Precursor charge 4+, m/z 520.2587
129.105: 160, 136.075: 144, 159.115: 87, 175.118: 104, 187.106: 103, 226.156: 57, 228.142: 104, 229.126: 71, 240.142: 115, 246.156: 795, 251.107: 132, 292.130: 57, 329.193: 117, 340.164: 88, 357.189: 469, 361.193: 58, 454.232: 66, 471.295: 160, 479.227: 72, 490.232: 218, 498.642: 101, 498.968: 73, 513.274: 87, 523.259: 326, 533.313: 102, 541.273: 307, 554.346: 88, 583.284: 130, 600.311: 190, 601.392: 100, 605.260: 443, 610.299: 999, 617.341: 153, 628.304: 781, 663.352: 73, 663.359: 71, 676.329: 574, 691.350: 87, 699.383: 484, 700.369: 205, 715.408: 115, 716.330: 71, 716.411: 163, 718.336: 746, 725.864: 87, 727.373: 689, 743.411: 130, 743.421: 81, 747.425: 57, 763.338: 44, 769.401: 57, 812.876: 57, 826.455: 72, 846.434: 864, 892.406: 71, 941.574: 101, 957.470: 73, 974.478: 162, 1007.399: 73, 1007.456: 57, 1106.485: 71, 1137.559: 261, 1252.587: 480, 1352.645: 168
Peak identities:
* 610.299 = b6-18
* 846.434 = y7
* 246.156 = y2
* 628.304 = b6
* 718.336 = y6
* 727.373 = b7
* 676.329 = y11^2
* 699.383 = a7
* 1252.587 = y10
* 357.189 = b3
* 605.260 = y5
* 523.259 = b5-18
* 541.273 = b5
* 1137.559 = y9
* 490.232 = y4
* 600.311 = a6
* 974.478 = y8
* 136.075 = Y immonium
* 329.193 = a3
* 228.142 = b2
* 175.118 = y1
* 187.106 = int. SV
* 533.313 = int. YQKI
* 340.164 = b3-17
* 159.115 = int. SV-28
* 725.864 = y12^2
* 957.470 = y8-17
* 826.455 = b8
* 479.227 = y8-17^2
* 229.126 = y2-17
* 454.232 = b4
* 292.130 = int. YQ
Candidate: RAEPSSVVDYQKIDEDAR
Confidence: 0.99
Other candidates: none close
Calculated monoisotopic mass: 2077.0076 Da; Explained intensity: 76%; Bonds covered: 15 of 17; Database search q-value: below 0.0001; Observed mass: 2077.006 Da

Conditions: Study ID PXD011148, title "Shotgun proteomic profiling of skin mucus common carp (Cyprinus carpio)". The sample under study is from Cyprinus carpio. The proteins underwent trypsin digestion. The instrument used was TripleTOF 5600.